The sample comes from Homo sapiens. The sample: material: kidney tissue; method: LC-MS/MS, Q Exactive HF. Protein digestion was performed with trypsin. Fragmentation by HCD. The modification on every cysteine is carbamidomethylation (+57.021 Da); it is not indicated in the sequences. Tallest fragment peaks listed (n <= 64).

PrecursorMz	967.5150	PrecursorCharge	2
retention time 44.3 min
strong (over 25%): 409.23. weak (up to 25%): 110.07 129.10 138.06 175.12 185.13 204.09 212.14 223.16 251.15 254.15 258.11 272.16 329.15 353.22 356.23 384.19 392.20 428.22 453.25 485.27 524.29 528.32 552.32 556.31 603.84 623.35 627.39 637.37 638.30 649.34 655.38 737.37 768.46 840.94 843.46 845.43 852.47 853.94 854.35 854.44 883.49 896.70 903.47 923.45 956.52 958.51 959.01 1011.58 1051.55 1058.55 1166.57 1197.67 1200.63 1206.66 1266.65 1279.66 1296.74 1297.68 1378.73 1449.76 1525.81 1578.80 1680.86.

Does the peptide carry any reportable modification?
No reportable modification.

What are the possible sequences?
KVQEAVLDKWVNDPHR
Conf.: near certain

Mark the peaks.
175.12 (y1); 409.23 (y3); 638.30 (y5); 737.37 (y6); 923.45 (y7); 1051.55 (y8); 1166.57 (y9); 1279.66 (y10); 1378.73 (y11); 1449.76 (y12); 1578.80 (y13); 853.94 (y14++); 903.47 (y15++); 356.23 (b3); 485.27 (b4); 556.31 (b5); 655.38 (b6); 768.46 (b7); 883.49 (b8); 1011.58 (b9); 1197.67 (b10); 1296.74 (b11); 1525.81 (b13); 392.20 (y3-NH3); 845.43 (y14-NH3++); 637.37 (b6-H2O); 528.32 (a5); 958.51 (precursor-H2O++); 959.01 (precursor-NH3++); 258.11 (int QE); 329.15 (int QEA); 428.22 (int VQEA); 110.07 (immonium H); 854.44 (y14++ isotope)

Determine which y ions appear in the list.
y1, y3, y5, y6, y7, y8, y9, y10, y11, y12, y13, y14 and y15.

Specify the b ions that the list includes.
b3, b4, b5, b6, b7, b8, b9, b10, b11 and b13.

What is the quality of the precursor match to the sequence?
The theoretical value, m/z 967.5158, yields a relative error of -0.8 ppm.

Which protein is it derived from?
Golgi phosphoprotein 3 (GOLPH3, Q9H4A6), residues 216 to 231.